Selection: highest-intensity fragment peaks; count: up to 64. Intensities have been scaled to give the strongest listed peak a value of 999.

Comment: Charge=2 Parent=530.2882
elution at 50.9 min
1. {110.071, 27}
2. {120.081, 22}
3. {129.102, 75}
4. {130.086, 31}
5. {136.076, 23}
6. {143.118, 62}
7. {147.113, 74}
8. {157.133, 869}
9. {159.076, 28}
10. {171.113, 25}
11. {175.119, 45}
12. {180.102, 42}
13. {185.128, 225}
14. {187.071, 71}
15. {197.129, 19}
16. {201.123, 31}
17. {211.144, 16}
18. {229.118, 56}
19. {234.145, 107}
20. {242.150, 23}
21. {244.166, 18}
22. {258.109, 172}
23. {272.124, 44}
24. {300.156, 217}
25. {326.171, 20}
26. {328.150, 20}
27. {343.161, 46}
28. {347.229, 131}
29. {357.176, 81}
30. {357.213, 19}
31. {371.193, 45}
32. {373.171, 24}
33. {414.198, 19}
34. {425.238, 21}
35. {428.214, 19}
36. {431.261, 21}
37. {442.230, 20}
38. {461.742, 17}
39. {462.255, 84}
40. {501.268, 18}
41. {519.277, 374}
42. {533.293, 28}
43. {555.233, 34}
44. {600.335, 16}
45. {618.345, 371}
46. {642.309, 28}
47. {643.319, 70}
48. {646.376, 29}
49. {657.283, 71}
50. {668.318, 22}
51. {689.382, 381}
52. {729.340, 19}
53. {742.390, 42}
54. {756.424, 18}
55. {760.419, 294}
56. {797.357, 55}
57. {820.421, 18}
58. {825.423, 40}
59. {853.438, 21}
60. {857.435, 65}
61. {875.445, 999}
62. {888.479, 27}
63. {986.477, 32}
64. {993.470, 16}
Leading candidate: AIDAAVGDLSK
Confidence in the match: confident, 99%
Modified residues: none | Elemental formula: C45H78N12O17 | Calculated monoisotopic mass: 1058.5608 Da | Mass error: +1.0 ppm | Bond coverage: 9 of 10 | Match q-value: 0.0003
Annotated peaks:
mz,ion
129.102,y1-H2O
130.086,y1-NH3
143.118,internal AV-CO
147.113,y1
157.133,a2
159.076,internal DA-CO
171.113,internal AV
185.128,b2
187.071,internal DA
201.123,internal LS
229.118,internal ID
234.145,y2
242.150,internal AAV
258.109,internal DAA
272.124,internal VGD
300.156,b3
343.161,internal AVGD
347.229,y3
357.176,internal DAAV
371.193,b4
373.171,internal GDLS
442.230,b5
462.255,y4
501.268,y5-H2O
519.277,y5
600.335,y6-H2O
618.345,y6
689.382,y7
760.419,y8
857.435,y9-H2O
875.445,y9

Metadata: Cleaved with trypsin. The measurements were made on Orbitrap Exploris 480.